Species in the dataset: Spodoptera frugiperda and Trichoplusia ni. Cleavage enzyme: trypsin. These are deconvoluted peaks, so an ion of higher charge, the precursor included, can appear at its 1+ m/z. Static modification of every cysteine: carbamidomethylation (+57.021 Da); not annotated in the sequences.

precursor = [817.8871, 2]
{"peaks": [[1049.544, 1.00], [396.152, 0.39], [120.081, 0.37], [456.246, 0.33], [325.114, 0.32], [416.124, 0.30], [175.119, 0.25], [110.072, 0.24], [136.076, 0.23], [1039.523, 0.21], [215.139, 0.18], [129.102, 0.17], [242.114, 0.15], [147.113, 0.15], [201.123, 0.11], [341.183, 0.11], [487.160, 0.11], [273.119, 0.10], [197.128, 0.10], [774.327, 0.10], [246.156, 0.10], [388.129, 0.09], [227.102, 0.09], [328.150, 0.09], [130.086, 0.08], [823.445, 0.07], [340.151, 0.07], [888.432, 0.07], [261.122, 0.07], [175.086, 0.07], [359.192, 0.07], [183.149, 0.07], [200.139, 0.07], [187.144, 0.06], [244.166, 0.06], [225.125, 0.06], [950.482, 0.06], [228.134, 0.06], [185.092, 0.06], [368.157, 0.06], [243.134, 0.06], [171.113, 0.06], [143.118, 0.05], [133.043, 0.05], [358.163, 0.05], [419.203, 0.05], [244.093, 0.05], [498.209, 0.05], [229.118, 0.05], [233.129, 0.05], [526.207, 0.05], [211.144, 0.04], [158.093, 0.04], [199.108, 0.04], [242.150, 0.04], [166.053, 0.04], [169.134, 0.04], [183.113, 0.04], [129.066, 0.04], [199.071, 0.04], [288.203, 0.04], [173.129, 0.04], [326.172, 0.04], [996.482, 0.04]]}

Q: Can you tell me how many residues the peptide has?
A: The peptide has 14 residues.

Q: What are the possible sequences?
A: (pyro)-QSGCAVPEYMLQLR
ID confidence: very strong
Other candidates: none in contention

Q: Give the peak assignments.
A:
133.043: Imm-C(cam)
136.076: Imm-Y
158.093: y1-NH3
175.119: y1
199.071: b2
288.203: y2
326.172: int. VPE
388.129: a4
416.124: b4
487.160: b5
823.445: y6
1049.544: y8

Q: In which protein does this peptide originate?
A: Probable ATP-dependent RNA helicase DDX52 (LOC118269056, A0A9R0D4D0, Spodoptera frugiperda), residues 509 to 522.